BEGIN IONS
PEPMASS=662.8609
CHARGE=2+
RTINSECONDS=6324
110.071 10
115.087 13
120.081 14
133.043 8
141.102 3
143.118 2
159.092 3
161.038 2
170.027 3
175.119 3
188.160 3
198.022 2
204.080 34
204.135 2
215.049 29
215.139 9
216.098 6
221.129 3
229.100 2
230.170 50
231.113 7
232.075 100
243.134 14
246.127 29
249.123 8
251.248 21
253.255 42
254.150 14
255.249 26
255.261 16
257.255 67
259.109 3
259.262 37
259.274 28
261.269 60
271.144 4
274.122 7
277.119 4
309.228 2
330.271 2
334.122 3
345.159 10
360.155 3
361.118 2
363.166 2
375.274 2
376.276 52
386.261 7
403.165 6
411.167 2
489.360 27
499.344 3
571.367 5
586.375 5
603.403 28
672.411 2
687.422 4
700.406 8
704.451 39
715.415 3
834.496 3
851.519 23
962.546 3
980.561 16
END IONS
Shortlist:
1) AC(cam)IEFTNLK(tmt) (prob. 99%)
Mods: carbamidomethylation on C2 and a TMT 6/10/11-plex tag on K9
Monoisotopic mass: 1323.7060 Da
Error: +1.0 ppm
Cleavages seen: 7 of 8
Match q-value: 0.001
Interpreted peaks:
ion	m/z
y1	376.276
y2	489.360
y3	603.403
y4	704.451
y5	851.519
y6	980.561
b2	232.075
b3	345.159
y3-NH3	586.375
y4-NH3	687.422
y5-NH3	834.496
y6-H2O	962.546
a2	204.080
int(FTN)	363.166
int(C(cam)IE)	403.165
imm. F	120.081
imm. C(cam)	133.043
tag ion	230.170

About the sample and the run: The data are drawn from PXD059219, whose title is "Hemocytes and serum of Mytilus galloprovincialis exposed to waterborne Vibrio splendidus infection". The sample is from Mytilus galloprovincialis. Recorded for this sample: run type: fraction series; material: hemocytes; tmt mix: 5 control and 5 Vibrio splendidus infected pools; fraction: high pH fraction 4. The peptides come from proteins digested with trypsin. The mass spectrometer was LTQ Orbitrap Elite.